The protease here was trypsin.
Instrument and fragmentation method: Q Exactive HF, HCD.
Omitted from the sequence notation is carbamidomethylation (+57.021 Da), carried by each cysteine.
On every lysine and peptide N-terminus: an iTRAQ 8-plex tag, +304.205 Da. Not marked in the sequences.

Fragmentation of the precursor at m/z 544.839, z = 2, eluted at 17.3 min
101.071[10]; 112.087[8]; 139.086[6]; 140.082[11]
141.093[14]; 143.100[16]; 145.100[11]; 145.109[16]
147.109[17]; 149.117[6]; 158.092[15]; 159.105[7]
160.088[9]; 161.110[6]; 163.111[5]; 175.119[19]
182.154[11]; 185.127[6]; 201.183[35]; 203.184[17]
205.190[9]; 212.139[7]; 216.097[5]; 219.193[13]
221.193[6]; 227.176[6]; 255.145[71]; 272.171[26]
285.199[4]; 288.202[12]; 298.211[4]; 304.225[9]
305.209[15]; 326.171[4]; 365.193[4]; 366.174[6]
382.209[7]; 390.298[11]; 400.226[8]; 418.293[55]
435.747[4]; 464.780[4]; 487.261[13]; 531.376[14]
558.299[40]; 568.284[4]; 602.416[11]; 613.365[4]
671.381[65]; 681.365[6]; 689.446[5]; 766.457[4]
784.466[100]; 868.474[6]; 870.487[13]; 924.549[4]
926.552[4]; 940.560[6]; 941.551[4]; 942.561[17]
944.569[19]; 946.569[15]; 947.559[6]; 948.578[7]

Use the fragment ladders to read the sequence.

Precursor m/z = 544.839, charge = 2+, neutral mass = 1087.663 Da.

y series from the C-terminal end, starting value H2O + H+ (19.018):
y1 175.119: +156.101 = R
y2 272.171: +97.052 = P
y3 400.226: +128.055 = Q
y4 487.261: +87.035 = S
y5 558.299: +71.038 = A
y6 671.381: +113.082 = L/I
From the end of the y ladder to the whole peptide (MH+): 417.29 = L/I with the terminal +304.21

For the b series, read from the N-terminus and start from a proton (1.007):
b1 418.293: +417.286 = L/I with the terminal +304.21
b2 531.376: +113.083 = L/I
b3 602.416: +71.040 = A
b4 689.446: +87.030 = S
Interval from the last b ion to the full peptide (MH+ less H2O): 381.21 = a gap that this step does not resolve

The peptide matched here is IIASQPR; its mass is calculated as 1087.666 Da. The mass differences alone cannot distinguish L from I.

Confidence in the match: 0.99
Fragment annotation: 175.119 [y1], 272.171 [y2], 400.226 [y3], 487.261 [y4], 558.299 [y5], 671.381 [y6], 418.293 [b1], 531.376 [b2], 602.416 [b3], 689.446 [b4], 158.092 [y1-17], 255.145 [y2-17], 390.298 [a1], 101.071 [imm Q], 112.087 [imm R-17], 305.209 [tag ion]